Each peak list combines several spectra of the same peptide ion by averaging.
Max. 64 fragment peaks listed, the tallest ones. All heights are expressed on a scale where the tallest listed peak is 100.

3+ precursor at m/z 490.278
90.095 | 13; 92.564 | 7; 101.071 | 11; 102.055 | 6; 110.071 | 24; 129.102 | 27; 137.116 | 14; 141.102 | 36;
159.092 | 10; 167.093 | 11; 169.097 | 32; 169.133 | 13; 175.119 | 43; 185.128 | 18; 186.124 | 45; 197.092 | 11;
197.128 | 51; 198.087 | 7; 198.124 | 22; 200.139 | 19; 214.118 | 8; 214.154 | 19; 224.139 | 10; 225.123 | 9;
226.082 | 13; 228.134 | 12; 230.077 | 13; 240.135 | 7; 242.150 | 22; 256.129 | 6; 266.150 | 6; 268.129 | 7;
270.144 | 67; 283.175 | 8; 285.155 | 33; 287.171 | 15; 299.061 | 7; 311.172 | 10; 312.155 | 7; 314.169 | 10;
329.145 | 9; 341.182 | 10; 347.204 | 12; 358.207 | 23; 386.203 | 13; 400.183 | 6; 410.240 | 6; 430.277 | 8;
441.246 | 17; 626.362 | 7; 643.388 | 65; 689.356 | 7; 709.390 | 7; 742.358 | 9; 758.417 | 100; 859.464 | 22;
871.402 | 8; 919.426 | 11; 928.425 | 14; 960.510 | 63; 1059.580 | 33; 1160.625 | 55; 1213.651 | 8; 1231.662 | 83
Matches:
1. TK[Label:13C(6)15N(2)]ATVTTDNVAALR (confident)
Chemical formula: C55[13C]6H109N17[15N]2O22
Bonds covered: 9 of 13
Order not fixed by the main ion series: T1-K2, N9-V10, A11-L13
What each peak is: 175.12 (y1), 242.15 (VAA internal), 285.16 (NVA internal), 329.15 (DNV internal), 347.20 (b7-H2O++), 400.18 (DNVA internal), 430.28 (y4), 626.36 (y6-NH3), 643.39 (y6), 758.42 (y7), 859.46 (y8), 960.51 (y9), 1059.58 (y10), 1160.63 (y11), 1213.65 (y12-H2O), 1231.66 (y12)

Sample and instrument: Sample species: Escherichia coli. Fragmentation: HCD.